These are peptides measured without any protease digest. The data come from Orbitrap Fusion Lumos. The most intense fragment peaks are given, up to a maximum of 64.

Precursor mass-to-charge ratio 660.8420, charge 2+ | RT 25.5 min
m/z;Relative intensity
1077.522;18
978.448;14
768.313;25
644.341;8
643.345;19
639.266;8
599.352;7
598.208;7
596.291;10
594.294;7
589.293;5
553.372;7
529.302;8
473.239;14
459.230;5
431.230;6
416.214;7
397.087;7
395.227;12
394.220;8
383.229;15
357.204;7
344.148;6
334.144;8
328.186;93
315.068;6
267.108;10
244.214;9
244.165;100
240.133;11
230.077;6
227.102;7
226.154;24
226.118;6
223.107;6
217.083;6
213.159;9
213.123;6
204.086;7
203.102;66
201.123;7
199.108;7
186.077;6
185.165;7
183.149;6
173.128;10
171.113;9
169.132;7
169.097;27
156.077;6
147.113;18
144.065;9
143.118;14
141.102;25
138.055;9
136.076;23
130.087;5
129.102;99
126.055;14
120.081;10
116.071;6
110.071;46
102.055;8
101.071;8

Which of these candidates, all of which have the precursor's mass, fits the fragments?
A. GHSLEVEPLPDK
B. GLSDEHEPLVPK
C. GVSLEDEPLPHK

Candidate B: GLSDEHEPLVPK.

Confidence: secure
Annotation: Imm-E 102.06, Imm-H 110.07, y1-18 129.10, y1-17 130.09, a2 143.12, y1 147.11, b2 171.11, y2-18 226.15, b3-18 240.13, y2 244.17, y5 553.37, b6 639.27, b7 768.31, b9 978.45, b10 1077.52